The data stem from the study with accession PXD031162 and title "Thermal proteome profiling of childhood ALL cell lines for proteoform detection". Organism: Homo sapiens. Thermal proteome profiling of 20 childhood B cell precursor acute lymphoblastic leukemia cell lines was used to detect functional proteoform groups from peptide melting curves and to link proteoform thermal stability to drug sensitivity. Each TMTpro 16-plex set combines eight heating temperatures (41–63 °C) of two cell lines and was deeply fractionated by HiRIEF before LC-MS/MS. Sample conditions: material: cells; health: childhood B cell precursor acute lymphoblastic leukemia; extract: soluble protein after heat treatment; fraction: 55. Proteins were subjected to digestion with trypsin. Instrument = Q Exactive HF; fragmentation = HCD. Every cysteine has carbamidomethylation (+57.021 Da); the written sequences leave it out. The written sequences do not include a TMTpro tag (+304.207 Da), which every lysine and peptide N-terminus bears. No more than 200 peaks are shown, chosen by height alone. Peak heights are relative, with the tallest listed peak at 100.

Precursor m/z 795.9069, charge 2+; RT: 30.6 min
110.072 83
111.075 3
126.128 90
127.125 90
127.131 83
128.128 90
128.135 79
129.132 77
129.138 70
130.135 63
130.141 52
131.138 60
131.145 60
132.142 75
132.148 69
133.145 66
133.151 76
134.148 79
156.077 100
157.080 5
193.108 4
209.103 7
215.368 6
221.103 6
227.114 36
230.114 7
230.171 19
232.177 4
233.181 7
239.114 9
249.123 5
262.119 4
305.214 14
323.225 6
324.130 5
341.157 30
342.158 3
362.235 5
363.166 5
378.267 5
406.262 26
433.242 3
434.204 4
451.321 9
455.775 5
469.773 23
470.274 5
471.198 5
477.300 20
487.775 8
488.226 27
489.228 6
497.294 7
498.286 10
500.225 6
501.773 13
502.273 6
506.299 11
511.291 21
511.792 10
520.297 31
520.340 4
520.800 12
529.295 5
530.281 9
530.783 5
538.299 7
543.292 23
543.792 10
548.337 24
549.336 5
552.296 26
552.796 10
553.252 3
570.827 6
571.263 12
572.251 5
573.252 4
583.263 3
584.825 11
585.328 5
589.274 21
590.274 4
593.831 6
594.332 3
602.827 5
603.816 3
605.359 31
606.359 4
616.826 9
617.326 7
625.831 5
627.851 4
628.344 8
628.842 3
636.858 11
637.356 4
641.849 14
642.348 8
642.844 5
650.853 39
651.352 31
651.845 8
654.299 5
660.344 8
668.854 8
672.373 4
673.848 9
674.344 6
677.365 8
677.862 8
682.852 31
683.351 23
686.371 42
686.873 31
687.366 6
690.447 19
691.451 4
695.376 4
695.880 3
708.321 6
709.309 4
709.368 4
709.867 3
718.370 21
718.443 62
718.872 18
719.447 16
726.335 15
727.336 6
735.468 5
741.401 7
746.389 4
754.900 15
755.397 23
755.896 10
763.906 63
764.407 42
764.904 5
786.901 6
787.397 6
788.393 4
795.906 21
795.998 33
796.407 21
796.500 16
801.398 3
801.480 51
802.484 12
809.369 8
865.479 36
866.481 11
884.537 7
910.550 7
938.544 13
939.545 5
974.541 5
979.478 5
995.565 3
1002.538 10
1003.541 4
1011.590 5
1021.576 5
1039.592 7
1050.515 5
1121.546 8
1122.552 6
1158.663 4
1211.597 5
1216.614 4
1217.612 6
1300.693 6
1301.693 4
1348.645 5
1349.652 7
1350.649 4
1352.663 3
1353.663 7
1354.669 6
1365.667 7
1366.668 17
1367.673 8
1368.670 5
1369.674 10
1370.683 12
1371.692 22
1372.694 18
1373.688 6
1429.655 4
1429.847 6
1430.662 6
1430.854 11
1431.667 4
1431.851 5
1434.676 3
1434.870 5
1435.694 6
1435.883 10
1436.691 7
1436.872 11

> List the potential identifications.
TAAGLM(+15.99)HTFNAH (confident)

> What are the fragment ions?
Imm-H 110.072
Imm-H 13C 111.075
reporter 126.128
reporter 127.125
reporter 127.131
reporter 128.128
reporter 128.135
reporter 129.132
reporter 129.138
reporter 130.135
reporter 130.141
reporter 131.138
reporter 131.145
reporter 132.142
reporter 132.148
reporter 133.145
reporter 133.151
reporter 134.148
y1 156.077
y1 13C 157.080
y2-H2O 209.103
internal-HT-H2O 221.103
y2 227.114
internal-HT 239.114
internal-TF 249.123
internal-FN 262.119
whole tag 305.214
y3-NH3 324.130
y3 341.157
y3 13C 342.158
internal-TFN 363.166
a1 378.267
b1 406.262
internal-TFNA 434.204
y4-NH3 471.198
b2 477.300
y4 488.226
y4 13C 489.228
internal-HTFN 500.225
b7^2 501.773
b7^2 13C 502.273
a3 520.340
b8-H2O^2 543.292
b8-H2O^2 13C 543.792
b3 548.337
b3 13C 549.336
b8^2 552.296
b8^2 13C 552.796
y5-H2O 571.263
y5-NH3 572.251
y5-NH3 13C 573.252
y5 589.274
y5 13C 590.274
b4 605.359
b4 13C 606.359
b9-H2O^2 616.826
b9-H2O^2 13C 617.326
b9^2 625.831
b10-H2O^2 673.848
b10-H2O^2 13C 674.344
b10^2 682.852
b10^2 13C 683.351
a5 690.447
a5 13C 691.451
y6-H2O 708.321
y6-NH3 709.309
b11-H2O^2 709.368
b11-H2O^2 13C 709.867
b11^2 718.370
b5 718.443
b11^2 13C 718.872
b5 13C 719.447
y6 726.335
y6 13C 727.336
prec-CH4SO^2 763.906
prec-CH4SO^2 13C 764.407
prec-CH4SO^2 13C2 764.904
prec-H2O^2 786.901
prec-H2O^2 13C 787.397
prec^2 795.906
prec^2 13C 796.407
b6-CH4SO 801.480
b6-CH4SO 13C 802.484
y7-CH4SO 809.369
b6 865.479
b6 13C 866.481
b7-CH4SO 938.544
b7-CH4SO 13C 939.545
a7 974.541
y9-CH4SO 979.478
b7 1002.538
b7 13C 1003.541
b8-CH4SO 1039.592
y10-CH4SO 1050.515
y11-CH4SO 1121.546
y11-CH4SO 13C 1122.552
b10-CH4SO 1300.693
b10-CH4SO 13C 1301.693

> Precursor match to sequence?
By calculation the m/z is 795.9045, which means an error of +3.0 ppm.

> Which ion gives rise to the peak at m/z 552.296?
The peak at m/z 552.296 comes from b8^2, that is, the first 8 residues (TAAGLMHT), charge 2+.